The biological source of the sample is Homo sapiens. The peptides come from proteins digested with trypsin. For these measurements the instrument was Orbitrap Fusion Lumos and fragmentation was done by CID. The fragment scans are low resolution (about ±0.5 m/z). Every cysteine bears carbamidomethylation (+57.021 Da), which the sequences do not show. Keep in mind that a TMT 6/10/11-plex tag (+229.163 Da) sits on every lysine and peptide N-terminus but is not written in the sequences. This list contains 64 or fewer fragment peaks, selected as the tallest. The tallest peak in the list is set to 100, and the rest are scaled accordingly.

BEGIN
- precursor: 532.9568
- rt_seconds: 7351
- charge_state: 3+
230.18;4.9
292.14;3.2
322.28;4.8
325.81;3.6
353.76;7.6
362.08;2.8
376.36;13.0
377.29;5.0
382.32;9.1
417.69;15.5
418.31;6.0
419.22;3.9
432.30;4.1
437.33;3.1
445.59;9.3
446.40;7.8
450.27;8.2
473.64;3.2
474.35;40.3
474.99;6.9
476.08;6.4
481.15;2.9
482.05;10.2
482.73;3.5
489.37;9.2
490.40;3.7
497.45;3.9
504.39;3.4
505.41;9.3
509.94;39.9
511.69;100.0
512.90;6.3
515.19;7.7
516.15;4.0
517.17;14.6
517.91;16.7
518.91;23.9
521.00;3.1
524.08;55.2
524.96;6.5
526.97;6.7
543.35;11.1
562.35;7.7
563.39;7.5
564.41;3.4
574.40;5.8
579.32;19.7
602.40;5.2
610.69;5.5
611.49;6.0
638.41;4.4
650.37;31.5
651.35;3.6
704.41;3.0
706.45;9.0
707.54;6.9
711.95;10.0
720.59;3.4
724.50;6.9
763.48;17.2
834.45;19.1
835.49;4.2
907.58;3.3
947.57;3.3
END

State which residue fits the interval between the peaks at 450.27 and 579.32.
That is a gap of 129.05, so it matches glutamate (E) (residue mass 129.04).

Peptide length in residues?
It contains 11 residues.

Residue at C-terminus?
R (arginine).

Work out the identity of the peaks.
322.28 is y2; 450.27 is y3; 579.32 is y4; 650.37 is y5; 325.81 is y5 2+; 763.48 is y6; 382.32 is y6 2+; 543.35 is b3; 706.45 is b4; 834.45 is b5; 417.69 is b5 2+; 947.57 is b6; 474.35 is b6 2+; 509.94 is b7 2+; 574.40 is b8 2+; 638.41 is b9 2+; 711.95 is b10 2+; 432.30 is y3-H2O; 518.91 is y8-H2O 2+; 651.35 is y5 isotope; 835.49 is b5 isotope

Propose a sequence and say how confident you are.
* ELAYQIAEQFR - almost certain

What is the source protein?
Probable ATP-dependent RNA helicase DDX49 (DDX49, Q9Y6V7), residues 81 to 91.

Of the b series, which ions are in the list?
b3, b4, b5, b6, b7, b8, b9 and b10.